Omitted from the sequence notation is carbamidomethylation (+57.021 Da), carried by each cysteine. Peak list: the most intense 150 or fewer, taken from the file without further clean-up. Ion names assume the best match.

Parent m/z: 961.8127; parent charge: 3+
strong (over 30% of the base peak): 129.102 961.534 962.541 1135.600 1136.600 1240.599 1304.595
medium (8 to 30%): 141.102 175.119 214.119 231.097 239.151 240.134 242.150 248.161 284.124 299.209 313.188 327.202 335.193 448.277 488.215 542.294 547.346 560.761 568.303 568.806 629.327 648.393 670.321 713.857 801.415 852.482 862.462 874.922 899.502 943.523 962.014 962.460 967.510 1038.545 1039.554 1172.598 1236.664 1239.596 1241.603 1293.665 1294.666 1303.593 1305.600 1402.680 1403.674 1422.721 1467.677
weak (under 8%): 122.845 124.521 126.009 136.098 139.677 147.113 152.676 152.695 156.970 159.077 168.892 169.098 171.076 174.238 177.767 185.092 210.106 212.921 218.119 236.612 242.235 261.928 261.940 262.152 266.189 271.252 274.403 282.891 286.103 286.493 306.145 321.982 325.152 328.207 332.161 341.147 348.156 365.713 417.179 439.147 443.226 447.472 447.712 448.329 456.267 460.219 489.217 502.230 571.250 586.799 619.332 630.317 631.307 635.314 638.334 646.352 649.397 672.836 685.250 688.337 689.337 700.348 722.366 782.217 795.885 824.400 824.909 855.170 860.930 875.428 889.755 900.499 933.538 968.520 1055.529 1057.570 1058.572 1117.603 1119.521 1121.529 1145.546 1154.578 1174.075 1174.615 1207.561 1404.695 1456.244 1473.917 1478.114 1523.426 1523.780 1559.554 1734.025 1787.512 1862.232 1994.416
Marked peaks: y1-H2O = 129.102 | int(PA-CO) = 141.102 | y1 = 147.113 | int(AS) = 159.077 | int(PA) = 169.098 | int(TE) = 231.097 | b2-H2O = 239.151 | b2-NH3 = 240.134 | y2 = 248.161 | int(PAD) = 284.124 | int(GFT) = 306.145 | y3 = 335.193 | int(PADG) = 341.147 | b4 = 443.226 | y4 = 448.277 | int(PADGF) = 488.215 | int(PADGF)+i = 489.217 | b5 = 542.294 | y5 = 547.346 | y11(2+) = 568.303 | y11(2+)+i = 568.806 | b12(2+) = 586.799 | b6 = 629.327 | b13(2+) = 630.317 | y13-H2O(2+) = 638.334 | y6 = 648.393 | y6+i = 649.397 | b15-H2O(2+) = 722.366 | b16(2+) = 795.885 | b17(2+) = 824.400 | b17(2+)+i = 824.909 | y8 = 852.482 | b18(2+) = 874.922 | b18(2+)+i = 875.428 | b9 = 899.502 | b9+i = 900.499 | y9 = 967.510 | y9+i = 968.520 | y10 = 1038.545 | y10+i = 1039.554 | b11 = 1057.570 | b11+i = 1058.572 | y11 = 1135.600 | y11+i = 1136.600 | b12-H2O = 1154.578 | b12 = 1172.598 | y13 = 1293.665 | y13+i = 1294.666 | y14-H2O = 1404.695 | y14 = 1422.721
Putative peptide: KQGEVSKAASADSTTEGTPADGFTVLSTK - 0.99
PTMs: none
Formula: C121H199N33O48
Calculated monoisotopic mass: 2882.4145 Da
Error: +0.6 ppm
Share of listed intensity explained: 42%
Backbone bonds with an ion: 20 of 28
From protein: Core histone macro-H2A.1 (MACROH2A1, O75367)
Organism: Homo sapiens

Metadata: The biological material was derived from Homo sapiens. Sample conditions: clinical group: histologically normal; time: fetal; material: ovary; extract: basic reversed-phase peptide fractionation; method: basic reversed-phase fractionation, LTQ Orbitrap Elite; fraction: 04. Proteins were digested with trypsin. Peptides were fragmented with HCD.